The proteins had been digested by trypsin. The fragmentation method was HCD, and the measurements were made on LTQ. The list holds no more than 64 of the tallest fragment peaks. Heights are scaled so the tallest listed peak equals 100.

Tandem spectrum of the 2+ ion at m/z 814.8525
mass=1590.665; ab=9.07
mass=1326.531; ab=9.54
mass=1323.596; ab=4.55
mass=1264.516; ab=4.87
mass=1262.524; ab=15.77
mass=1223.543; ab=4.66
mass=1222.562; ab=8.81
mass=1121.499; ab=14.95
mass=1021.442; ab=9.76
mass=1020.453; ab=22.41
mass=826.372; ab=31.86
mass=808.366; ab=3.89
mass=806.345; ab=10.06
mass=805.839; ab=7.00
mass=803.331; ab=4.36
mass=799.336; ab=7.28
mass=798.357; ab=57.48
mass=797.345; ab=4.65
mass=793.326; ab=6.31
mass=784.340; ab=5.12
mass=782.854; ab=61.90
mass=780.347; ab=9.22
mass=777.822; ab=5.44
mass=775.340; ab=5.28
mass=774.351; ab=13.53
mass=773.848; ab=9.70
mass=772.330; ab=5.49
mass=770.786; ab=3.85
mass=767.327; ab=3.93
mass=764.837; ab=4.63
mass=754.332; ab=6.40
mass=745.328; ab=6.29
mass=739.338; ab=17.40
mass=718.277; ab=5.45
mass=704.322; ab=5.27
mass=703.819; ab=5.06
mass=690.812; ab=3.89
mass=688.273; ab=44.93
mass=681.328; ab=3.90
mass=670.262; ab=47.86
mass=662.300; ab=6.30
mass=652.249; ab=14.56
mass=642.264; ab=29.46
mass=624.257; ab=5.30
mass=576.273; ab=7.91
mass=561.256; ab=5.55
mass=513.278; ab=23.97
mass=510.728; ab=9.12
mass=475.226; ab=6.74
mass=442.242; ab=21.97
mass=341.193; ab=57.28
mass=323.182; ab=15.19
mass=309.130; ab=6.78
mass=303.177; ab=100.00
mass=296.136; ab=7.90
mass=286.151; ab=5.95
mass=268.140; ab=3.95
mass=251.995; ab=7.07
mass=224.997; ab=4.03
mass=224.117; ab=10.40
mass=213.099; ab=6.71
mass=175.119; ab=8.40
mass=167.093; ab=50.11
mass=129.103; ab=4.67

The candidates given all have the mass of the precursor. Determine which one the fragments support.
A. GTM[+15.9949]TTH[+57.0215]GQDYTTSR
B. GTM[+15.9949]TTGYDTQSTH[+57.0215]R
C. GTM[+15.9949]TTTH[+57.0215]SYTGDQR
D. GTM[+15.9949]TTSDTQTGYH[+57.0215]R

GTM[+15.9949]TTTH[+57.0215]SYTGDQR (C). b and y ions matched: 6 for A, 6 for B, 15 for C and 6 for D.

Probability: 90%
Explained peaks:
175.119,y1
286.151,y2-17
303.177,y2
475.226,y4
510.728,y8^2+
561.256,y9^2+
576.273,y5
662.300,y11^2+
739.338,y6
775.340,a7
777.822,y13-17^2+
782.854,prec-64^2+
803.331,b7
805.839,prec-18^2+
806.345,prec-17^2+
808.366,y7-18
826.372,y7
1020.453,y8
1121.499,y9
1222.562,y10
1262.524,b12-64
1323.596,y11
1326.531,b12